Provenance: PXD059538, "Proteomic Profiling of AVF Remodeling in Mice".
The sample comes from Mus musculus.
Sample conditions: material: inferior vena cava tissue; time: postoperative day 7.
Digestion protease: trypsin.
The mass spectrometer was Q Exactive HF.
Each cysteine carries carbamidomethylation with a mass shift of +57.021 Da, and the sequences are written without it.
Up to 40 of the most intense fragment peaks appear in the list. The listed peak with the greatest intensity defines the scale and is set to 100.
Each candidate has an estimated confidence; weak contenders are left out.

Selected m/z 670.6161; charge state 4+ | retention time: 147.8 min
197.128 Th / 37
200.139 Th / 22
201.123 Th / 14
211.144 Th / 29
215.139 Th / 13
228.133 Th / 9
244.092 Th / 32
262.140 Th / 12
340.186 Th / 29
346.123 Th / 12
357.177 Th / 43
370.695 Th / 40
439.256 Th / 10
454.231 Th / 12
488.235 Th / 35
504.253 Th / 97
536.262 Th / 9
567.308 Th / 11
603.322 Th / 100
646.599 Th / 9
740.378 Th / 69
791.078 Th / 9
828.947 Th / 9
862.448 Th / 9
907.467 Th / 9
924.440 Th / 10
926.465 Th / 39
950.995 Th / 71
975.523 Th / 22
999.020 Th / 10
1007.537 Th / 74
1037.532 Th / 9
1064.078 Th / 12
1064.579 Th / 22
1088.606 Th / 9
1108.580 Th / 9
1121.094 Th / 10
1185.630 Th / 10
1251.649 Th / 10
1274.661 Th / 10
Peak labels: {"y5": 603.322, "y4": 504.253, "y17++": 1007.537, "y16++": 950.995, "y6": 740.378, "int. IEN": 357.177, "y6++": 370.695, "y7": 926.465, "b2": 197.128, "int. EN": 244.092, "int. PIE": 340.186, "int. PI": 211.144, "int. NI-CO": 200.139, "y18++ isotope": 1064.579, "int. IS": 201.123, "int. TL": 215.139, "y18++": 1064.078, "int. PIEN": 454.231, "y17-NH3++": 999.020, "y20++": 1185.630, "y19++": 1121.094, "b4": 439.256, "y15++": 907.467, "int. NI": 228.133, "b19++": 1088.606}
Suggested sequence: VPIENIISSYRPGTLLWHVSNQR, 99%
PTMs: none; Formula: C121H191N35O34; Matched intensity: 82%; Bond coverage: 11 of 22; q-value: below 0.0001; Neutral mass: 2678.435 Da